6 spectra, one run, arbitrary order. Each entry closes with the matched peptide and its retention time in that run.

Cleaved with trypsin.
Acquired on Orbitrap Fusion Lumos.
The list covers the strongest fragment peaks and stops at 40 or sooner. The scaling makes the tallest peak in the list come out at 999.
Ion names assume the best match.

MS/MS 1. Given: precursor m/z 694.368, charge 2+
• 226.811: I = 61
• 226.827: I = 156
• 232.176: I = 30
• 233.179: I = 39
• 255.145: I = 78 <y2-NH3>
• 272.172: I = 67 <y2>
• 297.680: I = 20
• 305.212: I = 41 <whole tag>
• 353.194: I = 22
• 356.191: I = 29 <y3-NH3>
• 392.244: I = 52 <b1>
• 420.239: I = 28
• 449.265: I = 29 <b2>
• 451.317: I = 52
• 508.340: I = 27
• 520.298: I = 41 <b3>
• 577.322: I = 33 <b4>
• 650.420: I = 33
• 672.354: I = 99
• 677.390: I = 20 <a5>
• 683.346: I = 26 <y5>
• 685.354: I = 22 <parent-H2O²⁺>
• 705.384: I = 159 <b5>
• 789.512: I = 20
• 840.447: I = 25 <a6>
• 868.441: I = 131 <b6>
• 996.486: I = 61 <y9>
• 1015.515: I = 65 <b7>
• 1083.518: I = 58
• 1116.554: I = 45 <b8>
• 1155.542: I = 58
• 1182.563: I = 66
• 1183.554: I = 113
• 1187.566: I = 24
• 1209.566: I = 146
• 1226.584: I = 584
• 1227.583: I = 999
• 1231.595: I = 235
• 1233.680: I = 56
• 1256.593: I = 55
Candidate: (tmtpro)-SGAGQYFTPR (99%)
Elution time: 48.8 minutes

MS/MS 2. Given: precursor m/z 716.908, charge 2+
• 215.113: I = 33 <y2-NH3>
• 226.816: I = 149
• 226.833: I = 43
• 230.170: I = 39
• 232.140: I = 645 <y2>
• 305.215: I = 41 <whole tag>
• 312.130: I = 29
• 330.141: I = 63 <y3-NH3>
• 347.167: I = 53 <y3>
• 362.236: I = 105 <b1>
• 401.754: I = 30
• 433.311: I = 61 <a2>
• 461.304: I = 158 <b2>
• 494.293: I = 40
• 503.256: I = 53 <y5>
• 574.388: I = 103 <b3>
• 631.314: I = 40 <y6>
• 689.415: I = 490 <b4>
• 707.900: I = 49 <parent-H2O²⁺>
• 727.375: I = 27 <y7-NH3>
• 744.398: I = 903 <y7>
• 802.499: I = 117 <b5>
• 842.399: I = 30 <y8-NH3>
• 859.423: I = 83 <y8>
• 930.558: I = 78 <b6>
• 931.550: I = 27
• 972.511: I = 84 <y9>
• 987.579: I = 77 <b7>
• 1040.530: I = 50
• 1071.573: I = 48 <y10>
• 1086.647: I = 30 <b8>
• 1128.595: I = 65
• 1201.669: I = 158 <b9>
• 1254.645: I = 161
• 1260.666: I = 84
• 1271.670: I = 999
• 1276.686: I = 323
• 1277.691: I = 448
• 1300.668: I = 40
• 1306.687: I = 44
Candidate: (tmtpro)-GVLDLQGVN(deam)GR (99%)
Elution time: 65.2 minutes

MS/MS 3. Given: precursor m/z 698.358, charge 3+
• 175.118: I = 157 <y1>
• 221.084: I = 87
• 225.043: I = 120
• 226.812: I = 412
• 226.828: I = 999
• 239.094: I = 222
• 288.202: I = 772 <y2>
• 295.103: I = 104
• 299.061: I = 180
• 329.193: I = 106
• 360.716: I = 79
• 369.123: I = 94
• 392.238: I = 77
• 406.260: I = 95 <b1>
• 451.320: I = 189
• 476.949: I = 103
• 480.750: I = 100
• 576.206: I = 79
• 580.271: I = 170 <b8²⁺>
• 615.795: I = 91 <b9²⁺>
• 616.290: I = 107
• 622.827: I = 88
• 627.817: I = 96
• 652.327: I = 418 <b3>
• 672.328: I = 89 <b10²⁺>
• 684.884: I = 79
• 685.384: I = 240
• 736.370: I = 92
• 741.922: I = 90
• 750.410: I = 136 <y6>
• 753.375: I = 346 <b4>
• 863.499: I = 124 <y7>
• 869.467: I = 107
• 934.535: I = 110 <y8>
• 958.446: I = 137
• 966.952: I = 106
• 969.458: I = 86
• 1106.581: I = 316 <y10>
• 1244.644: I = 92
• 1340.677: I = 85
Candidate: (tmtpro)-TMN(deam)TPHGDAITVFDLR (98%)
Elution time: 74.1 minutes

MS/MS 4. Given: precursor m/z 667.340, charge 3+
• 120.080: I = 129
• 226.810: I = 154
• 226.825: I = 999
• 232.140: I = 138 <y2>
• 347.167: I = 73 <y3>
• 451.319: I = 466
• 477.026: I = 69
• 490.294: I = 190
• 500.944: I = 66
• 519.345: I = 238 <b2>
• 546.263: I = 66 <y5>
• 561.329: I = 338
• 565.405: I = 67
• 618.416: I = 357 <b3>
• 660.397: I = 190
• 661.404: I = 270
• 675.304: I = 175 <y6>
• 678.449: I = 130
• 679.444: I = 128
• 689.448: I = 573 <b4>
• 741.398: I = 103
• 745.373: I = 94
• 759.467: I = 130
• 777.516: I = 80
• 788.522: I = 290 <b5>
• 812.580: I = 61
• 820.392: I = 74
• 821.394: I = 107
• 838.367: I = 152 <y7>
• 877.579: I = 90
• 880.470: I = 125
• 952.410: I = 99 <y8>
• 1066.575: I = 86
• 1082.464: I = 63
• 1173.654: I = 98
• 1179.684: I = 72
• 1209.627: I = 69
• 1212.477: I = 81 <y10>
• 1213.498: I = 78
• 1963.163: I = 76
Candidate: (tmtpro)-TLVAVMENYQ(deam)QADGR (95%)
Elution time: 80.7 minutes

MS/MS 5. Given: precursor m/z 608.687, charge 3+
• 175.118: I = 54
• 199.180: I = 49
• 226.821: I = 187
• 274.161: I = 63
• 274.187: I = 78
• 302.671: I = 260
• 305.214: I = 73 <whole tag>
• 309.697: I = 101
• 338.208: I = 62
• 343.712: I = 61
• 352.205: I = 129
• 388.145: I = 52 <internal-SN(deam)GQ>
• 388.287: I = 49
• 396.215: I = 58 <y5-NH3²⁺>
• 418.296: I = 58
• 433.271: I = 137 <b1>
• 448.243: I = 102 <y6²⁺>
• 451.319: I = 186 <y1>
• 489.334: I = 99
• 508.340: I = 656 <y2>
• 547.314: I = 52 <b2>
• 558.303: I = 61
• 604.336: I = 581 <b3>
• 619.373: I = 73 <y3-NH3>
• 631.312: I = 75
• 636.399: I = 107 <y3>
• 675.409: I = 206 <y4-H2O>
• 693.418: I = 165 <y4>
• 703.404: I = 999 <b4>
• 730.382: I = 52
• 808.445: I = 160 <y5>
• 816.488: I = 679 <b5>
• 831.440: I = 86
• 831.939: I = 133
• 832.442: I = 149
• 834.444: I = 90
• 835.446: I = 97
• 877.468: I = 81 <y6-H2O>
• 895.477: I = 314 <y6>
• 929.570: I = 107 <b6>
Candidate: (tmtpro)-QNGVLISN(deam)GQGK(tmtpro) (99%)
Elution time: 52.3 minutes

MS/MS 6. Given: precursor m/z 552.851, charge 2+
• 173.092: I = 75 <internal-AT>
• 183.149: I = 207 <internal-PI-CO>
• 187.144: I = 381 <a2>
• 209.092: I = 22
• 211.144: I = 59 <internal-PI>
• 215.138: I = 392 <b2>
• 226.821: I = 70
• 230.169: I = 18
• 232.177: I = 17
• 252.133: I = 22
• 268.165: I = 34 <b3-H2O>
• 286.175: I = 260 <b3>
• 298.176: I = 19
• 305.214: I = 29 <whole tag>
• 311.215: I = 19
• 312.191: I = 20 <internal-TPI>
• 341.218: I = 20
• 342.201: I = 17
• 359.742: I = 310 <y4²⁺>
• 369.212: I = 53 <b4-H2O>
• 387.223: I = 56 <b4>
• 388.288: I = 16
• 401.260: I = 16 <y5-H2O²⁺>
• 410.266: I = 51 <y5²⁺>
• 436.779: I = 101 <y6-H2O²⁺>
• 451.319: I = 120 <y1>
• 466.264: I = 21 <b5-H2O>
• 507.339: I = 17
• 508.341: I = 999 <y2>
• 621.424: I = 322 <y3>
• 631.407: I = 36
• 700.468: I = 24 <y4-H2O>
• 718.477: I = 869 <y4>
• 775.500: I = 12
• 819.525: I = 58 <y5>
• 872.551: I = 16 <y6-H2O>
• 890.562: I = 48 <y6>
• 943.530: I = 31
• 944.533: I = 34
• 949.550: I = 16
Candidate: TLATPIGK(tmtpro) (99%)
Elution time: 49.6 minutes